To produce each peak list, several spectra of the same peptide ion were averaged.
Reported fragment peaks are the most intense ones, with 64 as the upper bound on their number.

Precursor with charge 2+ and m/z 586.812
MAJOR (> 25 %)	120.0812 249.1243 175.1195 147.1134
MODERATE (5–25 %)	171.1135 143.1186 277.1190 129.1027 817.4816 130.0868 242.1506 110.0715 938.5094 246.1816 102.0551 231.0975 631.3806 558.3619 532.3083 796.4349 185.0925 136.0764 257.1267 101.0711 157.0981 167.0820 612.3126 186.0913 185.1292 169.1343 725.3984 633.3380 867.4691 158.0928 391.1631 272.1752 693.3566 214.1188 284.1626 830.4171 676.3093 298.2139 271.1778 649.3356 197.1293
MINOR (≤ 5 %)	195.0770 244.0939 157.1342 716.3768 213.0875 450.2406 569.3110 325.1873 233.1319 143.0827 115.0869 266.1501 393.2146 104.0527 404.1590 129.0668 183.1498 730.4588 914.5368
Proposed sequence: EEPSVVANTVK
Est. probability: 0.99
PTMs: none; Elemental formula: C50H85N13O19; Calculated mass: 1171.6085 Da; Matched intensity: 20%; Bonds covered: 7 of 10; Organism: Escherichia coli
Peak assignments:
147.1134 y1
246.1816 y2
532.3083 y5
631.3806 y6
730.4588 y7
817.4816 y8
914.5368 y9
129.1027 y1-H2O
130.0868 y1-NH3
102.0551 a1
231.0975 a2

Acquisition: Sample from Escherichia coli. Fragmentation type: HCD.